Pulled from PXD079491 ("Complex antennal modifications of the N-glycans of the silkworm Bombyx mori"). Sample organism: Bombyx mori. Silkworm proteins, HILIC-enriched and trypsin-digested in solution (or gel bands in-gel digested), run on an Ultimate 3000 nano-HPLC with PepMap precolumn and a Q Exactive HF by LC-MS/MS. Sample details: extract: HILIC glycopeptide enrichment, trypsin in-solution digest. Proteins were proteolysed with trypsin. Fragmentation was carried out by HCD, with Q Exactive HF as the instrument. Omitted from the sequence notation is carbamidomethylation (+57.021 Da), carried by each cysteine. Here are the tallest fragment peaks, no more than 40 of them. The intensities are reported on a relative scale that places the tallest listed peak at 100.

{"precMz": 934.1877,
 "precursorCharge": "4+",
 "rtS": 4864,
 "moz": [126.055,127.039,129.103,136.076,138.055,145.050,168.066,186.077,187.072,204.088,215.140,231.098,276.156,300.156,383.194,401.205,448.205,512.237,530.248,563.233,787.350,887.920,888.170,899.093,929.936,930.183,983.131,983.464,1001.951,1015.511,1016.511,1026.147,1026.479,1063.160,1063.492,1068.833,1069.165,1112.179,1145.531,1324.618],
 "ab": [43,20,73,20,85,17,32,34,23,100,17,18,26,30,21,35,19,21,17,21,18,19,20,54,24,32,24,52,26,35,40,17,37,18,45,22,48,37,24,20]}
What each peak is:
- 129.10: y1-H2O
- 187.07: b2
- 276.16: y2
- 300.16: b3
- 383.19: b4-H2O
- 401.21: b4
- 448.21: y4
- 512.24: b5-H2O
- 530.25: b5
- 563.23: y5
- 787.35: b7
- 929.94: prec-NH3⁴⁺
- 930.18: prec-NH3⁴⁺ M+1
- 983.13: y28³⁺
- 983.46: y28³⁺ M+1
- 1015.51: y9
- 1016.51: y9 M+1
- 1026.15: y29³⁺
- 1026.48: y29³⁺ M+1
- 1068.83: y30³⁺
- 1069.17: y30³⁺ M+1
- 1145.53: y32³⁺
- 1324.62: y25²⁺
Top candidate: ADITEQEGEITSTSAAKPEDVSNDTEPQKVN[+0.9840]GDEK
Estimated confidence: fairly confident
Competing matches: none close
Chemical formula: C152H245N41O68
Monoisotopic mass: 3732.6974 Da
Mass error: +6.5 ppm
Bonds covered: 11 of 34
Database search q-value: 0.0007